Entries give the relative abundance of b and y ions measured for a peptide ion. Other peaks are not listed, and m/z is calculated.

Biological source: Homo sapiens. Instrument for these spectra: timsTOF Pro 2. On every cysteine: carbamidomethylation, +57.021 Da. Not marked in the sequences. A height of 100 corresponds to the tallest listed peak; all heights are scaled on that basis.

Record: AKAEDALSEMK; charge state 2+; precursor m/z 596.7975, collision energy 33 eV
(515.246 : 69) b5
(607.312 : 100) y5
(678.349 : 37) y6
(699.367 : 39) b7
(793.376 : 18) y7
(915.442 : 15) b9
(922.419 : 31) y8
(993.456 : 37) y9
(1046.482 : 46) b10

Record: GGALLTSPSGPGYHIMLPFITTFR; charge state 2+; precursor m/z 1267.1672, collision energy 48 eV
(513.303 : 27) b6
(881.488 : 100) y7
(1125.613 : 27) y9
(1375.755 : 62) y11
(1408.722 : 76) b15

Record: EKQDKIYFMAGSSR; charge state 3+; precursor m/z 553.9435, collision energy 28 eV
(258.145 : 14) b2
(262.151 : 13) y2
(349.183 : 5) y3
(386.203 : 16) b3
(406.204 : 42) y4
(477.242 : 99) y5
(501.230 : 30) b4
(516.253 : 23) y9^2
(608.282 : 100) y6
(629.325 : 10) b5
(701.843 : 32) y12^2
(755.350 : 29) y7
(905.473 : 21) b7
(918.414 : 18) y8
(1031.498 : 4) y9
(1052.541 : 15) b8
(1183.582 : 10) b9

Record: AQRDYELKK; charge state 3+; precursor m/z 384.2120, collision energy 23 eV
(275.208 : 34) y2
(340.703 : 100) y5^2
(356.204 : 22) b3
(388.292 : 23) y3
(471.231 : 29) b4
(517.334 : 54) y4
(540.296 : 50) y8^2
(634.294 : 12) b5
(763.337 : 57) b6
(951.526 : 8) y7

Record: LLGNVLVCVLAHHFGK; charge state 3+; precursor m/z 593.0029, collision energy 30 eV
(204.134 : 37) y2
(227.175 : 10) b2
(351.203 : 67) y3
(398.240 : 8) b4
(405.224 : 55) y7^2
(488.262 : 100) y4
(497.308 : 45) b5
(534.774 : 46) y9^2
(584.308 : 49) y10^2
(625.320 : 77) y5
(640.850 : 68) y11^2
(690.384 : 43) y12^2
(696.358 : 82) y6
(709.461 : 22) b7
(775.917 : 72) y14^2
(809.442 : 70) y7
(815.948 : 8) b15^2
(832.459 : 44) y15^2
(908.510 : 43) y8
(1068.541 : 83) y9
(1167.609 : 45) y10
(1280.693 : 52) y11

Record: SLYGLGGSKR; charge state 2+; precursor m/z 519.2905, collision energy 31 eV
(303.214 : 13) y2
(447.267 : 14) y4
(504.289 : 81) y5
(617.373 : 92) y6
(674.394 : 71) y7
(837.458 : 100) y8

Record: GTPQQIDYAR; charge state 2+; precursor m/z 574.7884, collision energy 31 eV
(409.219 : 57) y3
(524.246 : 32) y4
(637.330 : 69) y5
(765.389 : 100) y6
(893.448 : 47) y7
(990.500 : 59) y8

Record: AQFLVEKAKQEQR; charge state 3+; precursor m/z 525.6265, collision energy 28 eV
(303.178 : 43) y2
(347.171 : 12) b3
(380.209 : 22) y6^2
(432.220 : 44) y3
(444.253 : 26) b8^2
(444.257 : 25) y7^2
(460.255 : 10) b4
(508.778 : 36) y8^2
(558.312 : 90) y9^2
(559.324 : 12) b5
(560.279 : 13) y4
(614.854 : 100) y10^2
(688.366 : 25) b6
(688.374 : 22) y5
(688.388 : 48) y11^2
(759.411 : 44) y6
(887.499 : 5) b8
(887.506 : 26) y7
(1016.548 : 19) y8
(1115.617 : 22) y9

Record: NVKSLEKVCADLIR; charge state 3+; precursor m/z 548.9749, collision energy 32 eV
(294.179 : 15) y5^2
(401.287 : 79) y3
(423.729 : 15) y7^2
(429.246 : 85) b4
(487.776 : 38) y8^2
(516.314 : 15) y4
(552.298 : 89) y9^2
(587.351 : 63) y5
(608.840 : 77) y10^2
(652.356 : 35) y11^2
(716.403 : 35) y12^2
(747.382 : 100) y6
(799.467 : 31) b7
(846.450 : 83) y7
(974.545 : 45) y8
(1103.588 : 32) y9
(1216.672 : 15) y10
(1303.704 : 54) y11

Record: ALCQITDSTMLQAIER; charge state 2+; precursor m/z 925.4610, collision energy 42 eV
(304.162 : 29) y2
(345.159 : 100) b3
(417.246 : 76) y3
(473.218 : 63) b4
(488.283 : 60) y4
(586.302 : 52) b5
(616.341 : 43) y5
(687.349 : 70) b6
(729.425 : 43) y6
(802.376 : 13) b7
(860.466 : 51) y7
(889.408 : 25) b8
(961.514 : 68) y8
(990.456 : 46) b9
(1048.546 : 36) y9
(1121.497 : 24) b10
(1163.573 : 75) y10
(1264.620 : 45) y11
(1362.639 : 30) b12
(1377.704 : 54) y12
(1433.676 : 40) b13
(1505.763 : 14) y13
(1665.793 : 11) y14

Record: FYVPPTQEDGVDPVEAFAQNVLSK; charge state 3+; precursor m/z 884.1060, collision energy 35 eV
(234.145 : 14) y2
(311.139 : 74) b2
(347.229 : 29) y3
(380.222 : 32) y7^2
(410.207 : 100) b3
(489.274 : 38) y9^2
(507.260 : 24) b4
(560.340 : 25) y5
(604.313 : 19) b5
(651.856 : 41) y12^2
(688.399 : 30) y6
(705.361 : 6) b6
(709.370 : 36) y13^2
(759.436 : 39) y7
(833.419 : 21) b7
(906.504 : 41) y8
(962.462 : 23) b8
(977.541 : 28) y9
(1072.529 : 7) y20^2
(1077.489 : 24) b9
(1106.584 : 43) y10
(1121.055 : 31) y21^2
(1134.510 : 14) b10
(1170.589 : 30) y22^2
(1205.652 : 6) y11
(1233.579 : 6) b11
(1302.705 : 19) y12
(1348.606 : 27) b12
(1417.732 : 21) y13
(1516.801 : 6) y14
(1544.727 : 6) b14